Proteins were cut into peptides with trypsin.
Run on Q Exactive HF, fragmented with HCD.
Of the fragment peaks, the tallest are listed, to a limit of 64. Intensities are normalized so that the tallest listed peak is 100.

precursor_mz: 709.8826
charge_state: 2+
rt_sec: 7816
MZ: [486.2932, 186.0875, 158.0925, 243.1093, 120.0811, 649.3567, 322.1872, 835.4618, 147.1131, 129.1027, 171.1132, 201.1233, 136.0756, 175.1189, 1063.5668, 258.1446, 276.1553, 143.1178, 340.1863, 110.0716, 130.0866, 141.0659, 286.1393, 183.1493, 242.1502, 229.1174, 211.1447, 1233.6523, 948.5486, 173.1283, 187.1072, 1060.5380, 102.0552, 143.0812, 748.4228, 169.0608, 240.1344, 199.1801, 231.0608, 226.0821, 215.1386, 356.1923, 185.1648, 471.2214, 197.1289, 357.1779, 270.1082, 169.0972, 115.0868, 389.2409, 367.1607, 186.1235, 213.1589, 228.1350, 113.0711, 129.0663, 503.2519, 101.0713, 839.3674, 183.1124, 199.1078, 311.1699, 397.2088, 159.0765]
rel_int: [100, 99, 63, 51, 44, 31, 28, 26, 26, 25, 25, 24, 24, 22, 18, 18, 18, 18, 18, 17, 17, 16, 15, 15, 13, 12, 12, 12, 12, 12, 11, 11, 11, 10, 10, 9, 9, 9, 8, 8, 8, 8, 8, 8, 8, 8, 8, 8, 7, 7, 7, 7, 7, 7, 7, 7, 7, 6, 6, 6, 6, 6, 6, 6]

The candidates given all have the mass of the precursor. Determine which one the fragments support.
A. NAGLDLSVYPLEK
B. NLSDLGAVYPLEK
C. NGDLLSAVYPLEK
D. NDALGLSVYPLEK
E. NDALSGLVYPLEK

Answer A: NAGLDLSVYPLEK.

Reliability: confident
Annotation: 486.2932 (y(4)); 186.0875 (b(2)); 158.0925 (a(2)); 243.1093 (b(3)); 649.3567 (y(5)); 835.4618 (y(7)); 147.1131 (y(1)); 129.1027 (y(1)-H2O); 171.1132 (internal GL); 201.1233 (internal LS); 136.0756 (imm. Y); 1063.5668 (y(9)); 258.1446 (y(2)-H2O); 276.1553 (y(2)); 143.1178 (internal GL-CO); 340.1863 (internal PLE); 130.0866 (y(1)-NH3); 286.1393 (internal GLD); 183.1493 (internal PL-CO); 242.1502 (internal AGL); 229.1174 (internal LD); 211.1447 (internal PL); 948.5486 (y(8)); 173.1283 (internal LS-CO); 187.1072 (internal SV); 102.0552 (imm. E); 748.4228 (y(6)); 169.0608 (b(2)-NH3); 226.0821 (b(3)-NH3); 356.1923 (b(4)); 471.2214 (b(5)); 357.1779 (internal AGLD); 169.0972 (internal SV-H2O); 389.2409 (y(3)); 129.0663 (internal AG); 503.2519 (internal YPLE); 101.0713 (internal AG-CO); 183.1124 (internal LS-H2O)